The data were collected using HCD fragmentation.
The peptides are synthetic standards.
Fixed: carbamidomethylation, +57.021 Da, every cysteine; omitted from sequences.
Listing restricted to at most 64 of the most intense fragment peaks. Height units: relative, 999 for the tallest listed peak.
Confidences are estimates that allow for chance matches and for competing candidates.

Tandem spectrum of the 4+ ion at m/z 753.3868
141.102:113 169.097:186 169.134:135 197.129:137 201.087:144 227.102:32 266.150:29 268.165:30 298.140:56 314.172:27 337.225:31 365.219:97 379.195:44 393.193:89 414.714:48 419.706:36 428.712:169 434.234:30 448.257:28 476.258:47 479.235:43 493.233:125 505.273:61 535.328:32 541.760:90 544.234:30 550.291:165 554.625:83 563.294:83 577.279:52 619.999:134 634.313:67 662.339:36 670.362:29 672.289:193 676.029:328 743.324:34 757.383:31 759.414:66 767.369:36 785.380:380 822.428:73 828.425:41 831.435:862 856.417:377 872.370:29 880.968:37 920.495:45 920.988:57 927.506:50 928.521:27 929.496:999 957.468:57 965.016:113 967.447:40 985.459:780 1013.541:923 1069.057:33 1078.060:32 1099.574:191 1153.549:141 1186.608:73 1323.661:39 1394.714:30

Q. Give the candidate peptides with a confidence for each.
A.
1. EREEGALAEPAPVPAVAHSPPATVEAATSR: 99%

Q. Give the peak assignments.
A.
y4: 434.234
y5: 505.273
y6: 634.313
y11: 1099.574
y11^2+: 550.291
y12: 1186.608
y13: 1323.661
y13^2+: 662.339
y14: 1394.714
y17^2+: 831.435
y17^3+: 554.625
y18^2+: 880.968
y19^2+: 929.496
y19^3+: 619.999
y20^2+: 965.016
y21^2+: 1013.541
y21^3+: 676.029
y22^2+: 1078.060
b4: 544.234
b6: 672.289
b7: 785.380
b7^2+: 393.193
b8: 856.417
b8^2+: 428.712
b9: 985.459
b9^2+: 493.233
b10^2+: 541.760
b11: 1153.549
b11^2+: 577.279
y17-H2O^2+: 822.428
y19-H2O^2+: 920.495
y19-NH3^2+: 920.988
y22-H2O^2+: 1069.057
b7-H2O: 767.369
b8-H2O^2+: 419.706
b9-H2O: 967.447
a7: 757.383
a8: 828.425
a9: 957.468
PA-CO internal: 141.102
PA internal: 169.097
PV-CO internal: 169.134
PV internal: 197.129
AE internal: 201.087
EP internal: 227.102
PAP internal: 266.150
APV internal: 268.165
AEP internal: 298.140
LAE internal: 314.172
PAPV internal: 365.219
PAVAH internal: 476.258
PVPAVA internal: 535.328
PAVAHS internal: 563.294

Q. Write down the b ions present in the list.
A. b4, b6, b7, b8, b9, b10 and b11.

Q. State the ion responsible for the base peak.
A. The ion observed at m/z 929.496 is y19^2+. It represents the last 19 residues (PVPAVAHSPPATVEAATSR), charge 2+.

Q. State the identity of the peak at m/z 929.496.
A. The ion y19^2+ accounts for m/z 929.496: the last 19 residues (PVPAVAHSPPATVEAATSR), charge 2+.